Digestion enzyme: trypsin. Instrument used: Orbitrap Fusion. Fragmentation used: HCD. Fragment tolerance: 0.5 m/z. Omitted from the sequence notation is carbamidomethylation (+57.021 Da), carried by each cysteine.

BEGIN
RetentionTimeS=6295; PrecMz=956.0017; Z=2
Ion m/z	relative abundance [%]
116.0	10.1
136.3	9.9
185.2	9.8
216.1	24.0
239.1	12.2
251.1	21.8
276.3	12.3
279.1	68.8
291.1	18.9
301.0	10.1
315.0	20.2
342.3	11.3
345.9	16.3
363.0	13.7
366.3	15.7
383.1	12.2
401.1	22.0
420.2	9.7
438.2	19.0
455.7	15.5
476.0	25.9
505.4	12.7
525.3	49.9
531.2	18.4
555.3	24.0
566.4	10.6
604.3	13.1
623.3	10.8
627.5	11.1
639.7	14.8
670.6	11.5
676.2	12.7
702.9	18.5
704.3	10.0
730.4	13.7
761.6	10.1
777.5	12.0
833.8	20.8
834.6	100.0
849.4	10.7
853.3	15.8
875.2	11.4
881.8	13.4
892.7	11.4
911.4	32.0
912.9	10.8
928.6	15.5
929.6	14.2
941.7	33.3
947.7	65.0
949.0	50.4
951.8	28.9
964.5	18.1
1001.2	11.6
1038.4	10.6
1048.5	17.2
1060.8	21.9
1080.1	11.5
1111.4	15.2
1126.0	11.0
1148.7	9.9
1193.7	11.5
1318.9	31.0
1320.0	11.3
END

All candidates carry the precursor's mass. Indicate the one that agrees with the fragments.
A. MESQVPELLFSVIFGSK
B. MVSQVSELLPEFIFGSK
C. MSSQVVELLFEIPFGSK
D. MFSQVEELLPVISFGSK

Candidate D, MFSQVEELLPVISFGSK. Matched fragment ions of the b and y series: 3 for A, 3 for B, 4 for C and 11 for D.

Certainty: confident, 99%
Identified fragments:
mz,ion
291.1,y3+
438.2,y4+
525.3,y5+
834.6,y8+
947.7,y9+
1060.8,y10+
531.2,y10++
1318.9,y12+
279.1,b2+
366.3,b3+
964.5,b8+
420.2,y4-H2O+
704.3,b6-H2O+
251.1,a2+
1320.0,y12+ iso1